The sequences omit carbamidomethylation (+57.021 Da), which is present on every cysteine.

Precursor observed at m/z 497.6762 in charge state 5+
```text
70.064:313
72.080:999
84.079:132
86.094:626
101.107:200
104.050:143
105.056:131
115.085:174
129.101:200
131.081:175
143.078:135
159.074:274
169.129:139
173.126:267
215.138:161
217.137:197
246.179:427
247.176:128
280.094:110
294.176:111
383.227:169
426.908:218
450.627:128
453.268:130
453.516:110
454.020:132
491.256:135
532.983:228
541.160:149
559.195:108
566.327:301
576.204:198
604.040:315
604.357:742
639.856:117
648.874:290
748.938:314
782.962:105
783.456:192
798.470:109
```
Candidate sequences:
1. ASMDNGVLTVTVPKEEVKKPDVK: 90%
Mods: none | Matched intensity: 53% | Cleavages seen: 7 of 22 | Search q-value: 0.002 | Source protein: SHSP domain-containing protein (L484_006026, W9QE87) | Residues: 128-150 | Stretches of unproven order: A1-S2, M3-G6, V7-L8, T11-V12, P13-D21, V22-K23
Ions assigned:
```text
70.064:313 imm P
72.080:999 imm V
84.079:132 imm K-NH3
86.094:626 imm L/I
101.107:200 imm K
104.050:143 imm M
105.056:131 ?
115.085:174 ?
129.101:200 y1-H2O
131.081:175 a2
143.078:135 ?
159.074:274 b2
169.129:139 ?
173.126:267 ?
215.138:161 internal LT
217.137:197 ?
246.179:427 y2
247.176:128 ?
280.094:110 ?
294.176:111 ?
383.227:169 ?
426.908:218 ?
450.627:128 ?
453.268:130 ?
453.516:110 ?
454.020:132 ?
491.256:135 ?
532.983:228 ?
541.160:149 ?
559.195:108 ?
566.327:301 y15+++
576.204:198 b6
604.040:315 ?
604.357:742 ?
639.856:117 ?
648.874:290 y11++
748.938:314 y13++
782.962:105 ?
783.456:192 ?
798.470:109 y14++
```

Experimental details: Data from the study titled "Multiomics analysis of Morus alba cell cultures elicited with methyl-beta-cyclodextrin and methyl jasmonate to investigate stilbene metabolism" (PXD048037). The origin of the sample is Morus alba. Sample details: material: suspension culture cells; extract: total protein, phenol extraction, tryptic digest. Protease used: trypsin. Instrument: 6550 iFunnel Q-TOF LC/MS; fragmentation: CID.